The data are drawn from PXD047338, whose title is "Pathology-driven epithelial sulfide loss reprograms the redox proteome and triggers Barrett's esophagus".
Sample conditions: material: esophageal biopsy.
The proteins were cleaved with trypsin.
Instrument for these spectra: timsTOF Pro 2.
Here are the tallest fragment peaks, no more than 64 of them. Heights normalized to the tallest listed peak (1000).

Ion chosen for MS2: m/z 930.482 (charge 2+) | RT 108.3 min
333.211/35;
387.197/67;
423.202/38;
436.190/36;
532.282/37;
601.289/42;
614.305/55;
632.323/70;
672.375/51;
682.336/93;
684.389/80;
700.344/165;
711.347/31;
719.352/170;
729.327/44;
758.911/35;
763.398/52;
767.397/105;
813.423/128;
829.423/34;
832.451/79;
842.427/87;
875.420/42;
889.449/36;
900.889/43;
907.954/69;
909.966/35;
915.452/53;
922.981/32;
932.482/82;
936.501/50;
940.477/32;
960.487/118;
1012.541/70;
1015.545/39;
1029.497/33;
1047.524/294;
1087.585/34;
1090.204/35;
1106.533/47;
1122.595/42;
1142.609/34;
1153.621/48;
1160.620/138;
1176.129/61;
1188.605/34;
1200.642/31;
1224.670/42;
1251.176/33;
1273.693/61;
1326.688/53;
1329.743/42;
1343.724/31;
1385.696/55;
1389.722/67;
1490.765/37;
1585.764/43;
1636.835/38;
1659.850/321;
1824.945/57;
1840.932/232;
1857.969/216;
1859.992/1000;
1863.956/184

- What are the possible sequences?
  AELGTDLLSQLSLEDQK
Est. probability: 99%

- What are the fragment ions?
  614.305 -> y5-H2O | 632.323 -> y5 | 682.336 -> b7-H2O | 700.344 -> b7 | 719.352 -> y6 | 813.423 -> b8 | 832.451 -> y7 | 960.487 -> y8 | 1029.497 -> y9-H2O | 1047.524 -> y9 | 1142.609 -> y10-H2O | 1160.620 -> y10 | 1273.693 -> y11 | 1585.764 -> b15 | 1659.850 -> y15

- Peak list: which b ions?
  b7, b8 and b15.

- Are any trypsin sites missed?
  No site was missed.

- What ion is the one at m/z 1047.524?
  m/z 1047.524 is y9: the last 9 residues (SQLSLEDQK), charge 1+.